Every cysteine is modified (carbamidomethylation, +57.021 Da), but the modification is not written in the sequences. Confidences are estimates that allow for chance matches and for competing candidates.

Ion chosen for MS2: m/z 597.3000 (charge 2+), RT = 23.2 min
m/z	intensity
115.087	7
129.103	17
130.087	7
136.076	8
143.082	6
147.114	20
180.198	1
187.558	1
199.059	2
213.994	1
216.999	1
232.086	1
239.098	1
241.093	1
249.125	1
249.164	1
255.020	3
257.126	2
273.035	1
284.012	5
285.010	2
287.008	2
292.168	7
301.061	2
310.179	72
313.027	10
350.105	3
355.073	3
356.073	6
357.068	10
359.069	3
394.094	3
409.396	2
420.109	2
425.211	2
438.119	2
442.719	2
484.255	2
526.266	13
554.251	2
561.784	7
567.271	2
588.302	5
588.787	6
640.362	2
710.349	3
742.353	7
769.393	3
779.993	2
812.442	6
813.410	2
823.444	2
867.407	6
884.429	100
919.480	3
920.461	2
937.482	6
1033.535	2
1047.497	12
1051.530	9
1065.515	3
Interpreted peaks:
147.114: y1
310.179: y2
425.211: y3
554.251: y4
710.349: y5
823.444: y6
937.482: y7
1051.530: y8
526.266: y8^2
561.784: y9^2
143.082: b2
257.126: b3
484.255: b5
640.362: b6
769.393: b7
884.429: b8
442.719: b8^2
1047.497: b9
129.103: y1-H2O
130.087: y1-NH3
292.168: y2-H2O
919.480: y7-H2O
920.461: y7-NH3
867.407: b8-NH3
115.087: a2
588.302: parent-H2O^2
588.787: parent-NH3^2
136.076: imm Y
Best candidate: AANNLREDYK
Reliability: 0.90
Other candidates: n/a
Calculated monoisotopic mass: 1192.5836 Da
Precursor mass error: +1.5 ppm
Intensity explained: 78%
Bond coverage: 9 of 9
Protein: Protein disulfide-isomerase A4 (PDIA4, P13667)
Order taken from the database: none

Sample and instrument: This sample is of Homo sapiens origin. Note that fragmentation was by HCD.